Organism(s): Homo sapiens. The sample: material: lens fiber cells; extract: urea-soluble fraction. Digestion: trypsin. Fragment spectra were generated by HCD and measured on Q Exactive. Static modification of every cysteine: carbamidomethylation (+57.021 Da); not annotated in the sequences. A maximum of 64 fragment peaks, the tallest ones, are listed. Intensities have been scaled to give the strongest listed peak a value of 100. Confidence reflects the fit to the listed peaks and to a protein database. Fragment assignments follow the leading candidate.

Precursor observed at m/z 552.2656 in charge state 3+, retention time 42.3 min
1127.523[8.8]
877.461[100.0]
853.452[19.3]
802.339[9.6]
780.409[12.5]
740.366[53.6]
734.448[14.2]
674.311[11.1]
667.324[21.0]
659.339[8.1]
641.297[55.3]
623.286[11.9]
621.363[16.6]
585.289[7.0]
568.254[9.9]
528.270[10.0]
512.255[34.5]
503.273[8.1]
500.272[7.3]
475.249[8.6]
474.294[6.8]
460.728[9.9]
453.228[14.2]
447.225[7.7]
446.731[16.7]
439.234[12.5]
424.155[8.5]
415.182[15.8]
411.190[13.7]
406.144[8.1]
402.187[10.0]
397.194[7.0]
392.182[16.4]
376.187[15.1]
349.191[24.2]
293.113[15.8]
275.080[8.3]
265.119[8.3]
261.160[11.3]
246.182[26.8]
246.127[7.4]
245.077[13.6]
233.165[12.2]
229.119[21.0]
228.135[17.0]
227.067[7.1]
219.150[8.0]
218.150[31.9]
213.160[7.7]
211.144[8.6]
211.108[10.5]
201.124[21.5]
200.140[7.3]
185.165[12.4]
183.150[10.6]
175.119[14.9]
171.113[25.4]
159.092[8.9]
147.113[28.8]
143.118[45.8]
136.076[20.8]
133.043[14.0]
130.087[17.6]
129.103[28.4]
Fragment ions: {"147.113": "y1 +K", "218.150": "y2 +A", "349.191": "y3 +M", "512.255": "y4 +Y", "641.297": "y5 +E", "740.366": "y6 +V", "853.452": "y7 +L", "1127.523": "y10 +GGC", "171.113": "b2 +AV", "415.182": "b4 +ED", "528.270": "b5 +L", "585.289": "b6 +G", "802.339": "b8 +GC", "129.103": "y1-18", "130.087": "y1-17", "200.140": "y2-18", "201.124": "y2-17", "623.286": "y5-18", "143.118": "a2", "500.272": "a5", "185.165": "LV-28 internal", "211.108": "VE-18 internal", "213.160": "LV internal", "227.067": "ED-18 internal", "228.135": "LGG internal", "229.119": "VE internal", "245.077": "ED internal", "265.119": "EY-28 internal", "275.080": "GGC internal", "293.113": "EY internal", "392.182": "VEY internal", "406.144": "EYM-18 internal", "424.155": "EYM internal", "133.043": "imm(C(cam))", "136.076": "imm(Y)"}
Suggested sequence: AVEDLGGCLVEYMAK
Reliability: 99%
Lower-ranked matches: none in contention
Modifications: only the fixed ones
Molecular formula: C71H115N17O24S2
Precursor mass error: +0.4 ppm
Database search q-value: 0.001
Protein: Phakinin (BFSP2, Q13515)
Species: Homo sapiens
Neutral mass: 1653.775 Da
Order not shown by the fragments: A1-V2, E3-D4, G7-C8